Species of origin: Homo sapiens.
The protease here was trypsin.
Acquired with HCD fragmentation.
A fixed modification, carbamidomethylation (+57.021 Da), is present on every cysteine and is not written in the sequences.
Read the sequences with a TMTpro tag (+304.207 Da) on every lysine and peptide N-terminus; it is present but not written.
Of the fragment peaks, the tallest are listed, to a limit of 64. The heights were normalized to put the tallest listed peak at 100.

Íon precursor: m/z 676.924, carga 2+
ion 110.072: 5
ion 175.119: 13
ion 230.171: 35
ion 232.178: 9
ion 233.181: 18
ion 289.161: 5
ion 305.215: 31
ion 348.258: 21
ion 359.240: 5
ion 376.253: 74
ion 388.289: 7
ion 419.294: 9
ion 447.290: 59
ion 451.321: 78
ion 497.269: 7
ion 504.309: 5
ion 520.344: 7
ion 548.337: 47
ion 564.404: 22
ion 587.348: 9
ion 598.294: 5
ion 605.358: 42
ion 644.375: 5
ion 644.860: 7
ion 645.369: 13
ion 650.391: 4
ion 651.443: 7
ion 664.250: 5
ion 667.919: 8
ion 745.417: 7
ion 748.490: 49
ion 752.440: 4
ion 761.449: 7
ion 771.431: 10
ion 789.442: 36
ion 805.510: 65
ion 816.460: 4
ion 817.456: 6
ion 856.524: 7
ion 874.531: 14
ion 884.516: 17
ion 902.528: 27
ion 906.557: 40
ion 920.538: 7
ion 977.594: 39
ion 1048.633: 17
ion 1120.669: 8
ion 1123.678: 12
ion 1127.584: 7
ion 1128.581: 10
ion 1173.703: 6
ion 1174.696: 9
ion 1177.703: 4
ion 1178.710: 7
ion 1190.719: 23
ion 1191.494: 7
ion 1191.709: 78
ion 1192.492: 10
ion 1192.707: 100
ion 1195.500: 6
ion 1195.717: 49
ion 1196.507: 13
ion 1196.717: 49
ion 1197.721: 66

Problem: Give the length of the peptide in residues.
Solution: 8 amino acid residues.

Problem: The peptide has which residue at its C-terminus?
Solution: K (lysine).

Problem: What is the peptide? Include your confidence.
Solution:
1. AATGPSIK (confidence 99%)

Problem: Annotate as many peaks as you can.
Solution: y1 +K = 451.321; y2 +I = 564.404; y3 +S = 651.443; y4 +P = 748.490; y5 +G = 805.510; y6 +T = 906.557; y7 +A = 977.594; b1 +A = 376.253; b2 +A = 447.290; b3 +T = 548.337; b4 +G = 605.358; b6 +PS = 789.442; b7 +I = 902.528; b4-H2O = 587.348; b6-H2O = 771.431; b7-H2O = 884.516; a1 = 348.258; a2 = 419.294; a3 = 520.344; a6 = 761.449; a7 = 874.531; parent-H2O(2+) = 667.919; intact tag = 305.215

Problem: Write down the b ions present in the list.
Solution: b1, b2, b3, b4, b6 and b7.